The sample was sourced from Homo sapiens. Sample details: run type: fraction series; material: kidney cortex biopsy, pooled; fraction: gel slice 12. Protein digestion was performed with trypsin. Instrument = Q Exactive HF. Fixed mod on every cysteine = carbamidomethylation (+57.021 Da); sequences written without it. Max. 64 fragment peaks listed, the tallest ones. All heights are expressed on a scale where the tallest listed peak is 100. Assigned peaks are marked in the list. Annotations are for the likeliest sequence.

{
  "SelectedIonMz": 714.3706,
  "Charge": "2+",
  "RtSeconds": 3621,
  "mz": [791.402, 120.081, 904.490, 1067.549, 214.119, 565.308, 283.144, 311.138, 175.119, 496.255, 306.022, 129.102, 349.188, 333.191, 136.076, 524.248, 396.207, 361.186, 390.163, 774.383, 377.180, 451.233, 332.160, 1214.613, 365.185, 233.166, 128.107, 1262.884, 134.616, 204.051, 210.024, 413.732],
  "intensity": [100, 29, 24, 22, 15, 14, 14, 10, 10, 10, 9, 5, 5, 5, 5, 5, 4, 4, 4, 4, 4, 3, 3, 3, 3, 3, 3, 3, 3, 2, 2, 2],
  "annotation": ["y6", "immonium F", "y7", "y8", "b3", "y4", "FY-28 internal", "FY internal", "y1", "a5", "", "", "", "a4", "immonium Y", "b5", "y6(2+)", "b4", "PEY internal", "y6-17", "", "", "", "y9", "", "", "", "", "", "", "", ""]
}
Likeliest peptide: GGVFYIPEYLNR [firm]
PTMs: none
Formula: C68H98N16O18
Bond coverage: 6 of 11
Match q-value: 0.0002
Stretches of unproven order: G1-V3, P7-E8, Y9-N11